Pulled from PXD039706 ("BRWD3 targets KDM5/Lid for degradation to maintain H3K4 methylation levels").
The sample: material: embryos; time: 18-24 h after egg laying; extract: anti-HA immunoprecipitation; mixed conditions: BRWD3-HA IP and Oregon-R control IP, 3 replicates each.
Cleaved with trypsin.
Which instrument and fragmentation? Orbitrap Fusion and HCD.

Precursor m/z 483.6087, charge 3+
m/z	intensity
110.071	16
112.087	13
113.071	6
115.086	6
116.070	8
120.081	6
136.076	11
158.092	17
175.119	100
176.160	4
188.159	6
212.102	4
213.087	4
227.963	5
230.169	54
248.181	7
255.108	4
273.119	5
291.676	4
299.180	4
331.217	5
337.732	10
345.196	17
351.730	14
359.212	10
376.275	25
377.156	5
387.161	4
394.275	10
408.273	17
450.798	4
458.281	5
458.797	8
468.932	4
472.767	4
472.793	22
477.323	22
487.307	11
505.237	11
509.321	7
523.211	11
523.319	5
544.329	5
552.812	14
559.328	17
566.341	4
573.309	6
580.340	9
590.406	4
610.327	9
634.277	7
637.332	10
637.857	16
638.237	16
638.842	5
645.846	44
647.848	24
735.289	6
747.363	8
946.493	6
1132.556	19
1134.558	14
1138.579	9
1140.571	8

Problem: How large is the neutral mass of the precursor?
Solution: The neutral mass is 1447.804 Da, from (m/z − 1.00728) × 3.

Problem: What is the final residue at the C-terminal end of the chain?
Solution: R, arginine.

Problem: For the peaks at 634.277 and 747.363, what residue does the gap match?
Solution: The residue matching the gap of 113.086 is leucine or isoleucine (L/I), residue mass 113.084.

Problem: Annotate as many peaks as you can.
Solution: 175.119 -> y1 +R, 505.237 -> y4 +TND, 634.277 -> y5 +E, 747.363 -> y6 +I, 552.812 -> y7²⁺ +K(tmt), 345.196 -> b1 +(tmt)-D, 351.730 -> b2²⁺ +K(tmt), 408.273 -> b3²⁺ +I, 472.793 -> b4²⁺ +E, 523.319 -> b5²⁺ +T, 580.340 -> b6²⁺ +N, 637.857 -> b7²⁺ +D, 158.092 -> y1-NH3, 273.119 -> y2-NH3, 387.161 -> y3-NH3, 112.087 -> immonium R-NH3, 230.169 -> cleaved tag

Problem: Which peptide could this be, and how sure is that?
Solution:
1) (tmt)-DK(tmt)IETNDR (99%)